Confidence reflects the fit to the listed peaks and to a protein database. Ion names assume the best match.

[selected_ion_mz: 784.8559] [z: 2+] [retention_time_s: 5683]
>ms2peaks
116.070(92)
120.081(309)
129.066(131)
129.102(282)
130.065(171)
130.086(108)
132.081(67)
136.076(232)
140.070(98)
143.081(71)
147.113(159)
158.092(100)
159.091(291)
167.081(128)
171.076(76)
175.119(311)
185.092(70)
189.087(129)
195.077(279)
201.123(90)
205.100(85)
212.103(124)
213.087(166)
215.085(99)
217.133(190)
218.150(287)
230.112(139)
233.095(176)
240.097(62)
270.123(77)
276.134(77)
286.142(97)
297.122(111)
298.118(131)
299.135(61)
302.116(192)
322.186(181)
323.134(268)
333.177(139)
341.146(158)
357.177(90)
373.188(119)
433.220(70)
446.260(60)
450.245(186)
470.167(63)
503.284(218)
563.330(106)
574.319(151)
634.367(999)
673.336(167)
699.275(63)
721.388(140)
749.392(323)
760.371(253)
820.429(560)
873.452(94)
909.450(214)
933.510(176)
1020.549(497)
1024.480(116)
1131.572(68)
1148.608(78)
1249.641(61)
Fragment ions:
mz,ion
147.113,y1 +K
218.150,y2 +A
333.177,y3 +D
446.260,y4 +L
503.284,y5 +G
574.319,y6 +A
721.388,y7 +F
909.450,y9 +GM
1024.480,y10 +D
129.102,y1-H2O
130.086,y1-NH3
201.123,y2-NH3
213.087,b2-H2O
341.146,b3-H2O
699.275,b6-H2O
276.134,int(FAG)
286.142,int(GLD)
357.177,int(AGLD)
120.081,Imm-F
159.091,Imm-W
Likeliest peptide: ETQWDGMFAGLDAK (confidence 99%)
Modifications: none; Calculated mass: 1567.6977 Da; Matched intensity: 30%; Bonds covered: 9 of 13; Protein match: Bacterial extracellular solute-binding s, 3 family protein (BG04_2836, A0A0B6AMQ6); Observed mass: 1567.697 Da
Another precursor seems to contribute: STMTQSLADALQFR (2+, m/z 784.89): y1 175.119, b2 189.087, y2 322.186, y3 450.245, y4 563.330, y5 634.367, y6 749.392, y7 820.429, y8 933.510, y9 1020.549, y10 1148.608

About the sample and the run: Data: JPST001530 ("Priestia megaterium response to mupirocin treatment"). Taxon: Priestia megaterium NBRC 15308 = ATCC 14581. The study examines the expression of two isoleucyl-tRNA synthetase genes (ileS1, constitutive; ileS2, stress-induced and conferring mupirocin resistance) in Priestia megaterium. Cells were grown under control conditions and with mupirocin, and their proteomes were analysed. Sample conditions: strain: NBRC 15308 (ATCC 14581). Digestion enzyme: trypsin. Instrument for these spectra: Q Exactive.